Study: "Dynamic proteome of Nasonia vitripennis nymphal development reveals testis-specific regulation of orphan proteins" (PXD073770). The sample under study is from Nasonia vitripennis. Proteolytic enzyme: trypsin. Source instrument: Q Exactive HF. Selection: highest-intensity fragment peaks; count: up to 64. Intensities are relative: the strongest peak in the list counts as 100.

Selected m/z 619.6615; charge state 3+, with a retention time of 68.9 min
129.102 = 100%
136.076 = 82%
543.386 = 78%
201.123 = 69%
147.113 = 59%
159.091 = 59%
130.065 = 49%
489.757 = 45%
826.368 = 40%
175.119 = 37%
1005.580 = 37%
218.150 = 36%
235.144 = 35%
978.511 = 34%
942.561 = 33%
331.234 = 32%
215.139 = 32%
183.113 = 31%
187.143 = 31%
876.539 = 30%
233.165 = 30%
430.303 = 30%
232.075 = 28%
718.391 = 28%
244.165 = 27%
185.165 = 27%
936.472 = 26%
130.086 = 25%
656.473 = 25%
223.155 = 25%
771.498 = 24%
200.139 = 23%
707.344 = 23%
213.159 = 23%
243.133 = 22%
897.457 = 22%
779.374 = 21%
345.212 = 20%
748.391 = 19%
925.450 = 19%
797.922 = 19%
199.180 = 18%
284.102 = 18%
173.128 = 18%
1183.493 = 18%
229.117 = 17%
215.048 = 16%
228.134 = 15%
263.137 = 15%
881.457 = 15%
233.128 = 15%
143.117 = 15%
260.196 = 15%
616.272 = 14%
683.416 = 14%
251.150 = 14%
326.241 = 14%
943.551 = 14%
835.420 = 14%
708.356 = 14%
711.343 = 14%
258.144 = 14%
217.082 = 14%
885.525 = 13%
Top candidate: EVAKWDDAGNDIIVLAK
How sure: 99%
Molecular formula: C83H133N21O27 | Matched intensity: 39% | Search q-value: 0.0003 | Measured neutral mass: 1855.963 Da
Assignments: 147.113 y1+ +K; 218.150 y2+ +A; 331.234 y3+ +L; 430.303 y4+ +V; 543.386 y5+ +I; 656.473 y6+ +I; 771.498 y7+ +D; 942.561 y9+ +GN; 229.117 b2+ +EV; 129.102 y1-H2O+; 130.086 y1-NH3+; 200.139 y2-H2O+; 711.343 b6-H2O+; 826.368 b7-H2O+; 1183.493 b11-H2O+; 201.123 a2+; 326.241 internal IIV; 159.091 W immonium